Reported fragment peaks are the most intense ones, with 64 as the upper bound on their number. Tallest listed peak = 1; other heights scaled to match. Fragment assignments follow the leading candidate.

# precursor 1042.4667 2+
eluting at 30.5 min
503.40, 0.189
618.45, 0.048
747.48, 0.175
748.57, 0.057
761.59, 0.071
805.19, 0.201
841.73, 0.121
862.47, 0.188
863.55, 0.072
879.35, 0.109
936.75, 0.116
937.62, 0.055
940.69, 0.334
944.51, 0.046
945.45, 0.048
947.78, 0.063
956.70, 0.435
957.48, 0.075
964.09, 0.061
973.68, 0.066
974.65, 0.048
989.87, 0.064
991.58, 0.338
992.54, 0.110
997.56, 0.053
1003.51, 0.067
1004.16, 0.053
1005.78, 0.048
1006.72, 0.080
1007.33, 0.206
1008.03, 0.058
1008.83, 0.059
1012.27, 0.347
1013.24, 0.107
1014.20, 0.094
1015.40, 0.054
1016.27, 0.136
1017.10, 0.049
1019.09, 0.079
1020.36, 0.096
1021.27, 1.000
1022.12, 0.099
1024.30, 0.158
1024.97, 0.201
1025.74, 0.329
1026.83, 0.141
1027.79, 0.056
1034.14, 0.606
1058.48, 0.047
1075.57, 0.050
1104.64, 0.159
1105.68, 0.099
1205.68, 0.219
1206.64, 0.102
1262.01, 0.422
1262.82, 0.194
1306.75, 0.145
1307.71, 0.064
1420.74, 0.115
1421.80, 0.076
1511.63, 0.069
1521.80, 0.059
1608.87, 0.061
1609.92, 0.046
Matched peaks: {"y4": 503.40, "y5": 618.45, "y6": 747.48, "y6 M+1": 748.57, "y13^2": 761.59, "y14^2": 805.19, "y7": 862.47, "y7 M+1": 863.55, "b8": 879.35, "y17^2": 956.70, "y8-H2O": 973.68, "y8-H2O M+1": 974.65, "y8": 991.58, "y8 M+1": 992.54, "b10-H2O": 1075.57, "y9": 1104.64, "y9 M+1": 1105.68, "y10": 1205.68, "y10 M+1": 1206.64, "y11": 1306.75, "y11 M+1": 1307.71, "y12": 1420.74, "y12 M+1": 1421.80, "y13": 1521.80, "y14": 1608.87, "y14 M+1": 1609.92}
Hits:
#1 [Carbamyl]-ESSESTNTTIEDEDTKVR [probable]
Calculated monoisotopic mass: 2082.9189 Da
Precursor error: -0.0 ppm
Matched intensity: 36%
Backbone bonds with an ion: 12 of 17
Measured neutral mass: 2082.919 Da
Stretches of unproven order: S2-E4, T15-R18

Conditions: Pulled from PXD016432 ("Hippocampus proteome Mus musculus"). Organism of origin: Mus musculus. The peptides come from proteins digested with trypsin. The fragmentation method was CID, and the measurements were made on Orbitrap Fusion ETD. Fragment m/z values are accurate only to about 0.5.